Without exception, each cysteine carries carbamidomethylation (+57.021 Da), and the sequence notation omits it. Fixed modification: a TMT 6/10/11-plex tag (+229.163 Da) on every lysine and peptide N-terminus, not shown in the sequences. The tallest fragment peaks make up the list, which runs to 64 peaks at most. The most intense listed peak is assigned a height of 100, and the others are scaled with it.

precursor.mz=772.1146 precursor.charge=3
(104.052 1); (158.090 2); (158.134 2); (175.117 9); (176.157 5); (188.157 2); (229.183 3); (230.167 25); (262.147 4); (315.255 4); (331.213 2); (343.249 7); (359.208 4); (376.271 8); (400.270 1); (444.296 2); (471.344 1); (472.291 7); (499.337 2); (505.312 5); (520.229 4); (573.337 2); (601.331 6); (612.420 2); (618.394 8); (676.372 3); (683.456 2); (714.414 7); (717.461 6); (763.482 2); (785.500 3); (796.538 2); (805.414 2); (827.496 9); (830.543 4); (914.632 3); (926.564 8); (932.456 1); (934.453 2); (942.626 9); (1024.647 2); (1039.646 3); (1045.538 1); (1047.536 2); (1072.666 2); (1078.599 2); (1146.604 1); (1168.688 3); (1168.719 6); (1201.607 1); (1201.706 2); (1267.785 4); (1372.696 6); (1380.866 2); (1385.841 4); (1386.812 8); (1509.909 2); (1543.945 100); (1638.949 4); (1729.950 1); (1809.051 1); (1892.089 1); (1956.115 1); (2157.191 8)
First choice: ELLKPEVIEEIGTMVR 99%
Formula: C98[13C]8H182N22[15N]2O30S
Calculated mass: 2313.3383 Da
Error: -7.1 ppm
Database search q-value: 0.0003
Neutral mass: 2313.322 Da
Residues the ladder does not order: P5-E6, I11-G12, T13-V15
Matched peaks:
m/z 104.052: Imm-M
m/z 158.090: y1-17
m/z 175.117: y1
m/z 230.167: intact tag
m/z 331.213: a1
m/z 359.208: b1
m/z 444.296: a2
m/z 472.291: b2
m/z 676.372: y6
m/z 805.414: y7
m/z 914.632: a4
m/z 934.453: y8
m/z 942.626: b4
m/z 1047.536: y9
m/z 1146.604: y10
m/z 1168.719: b6
m/z 1267.785: b7
m/z 1372.696: y12
m/z 1380.866: b8
m/z 1509.909: b9
m/z 1638.949: b10
m/z 1729.950: y13
m/z 1809.051: b12
m/z 1892.089: b13-18
m/z 1956.115: y15

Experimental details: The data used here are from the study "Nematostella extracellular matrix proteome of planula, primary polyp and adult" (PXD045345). The biological material was derived from Nematostella vectensis. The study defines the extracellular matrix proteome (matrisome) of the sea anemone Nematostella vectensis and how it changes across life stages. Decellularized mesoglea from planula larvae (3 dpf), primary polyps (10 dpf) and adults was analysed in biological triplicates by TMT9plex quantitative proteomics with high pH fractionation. Digestion was done with trypsin. The spectra were recorded on Q Exactive.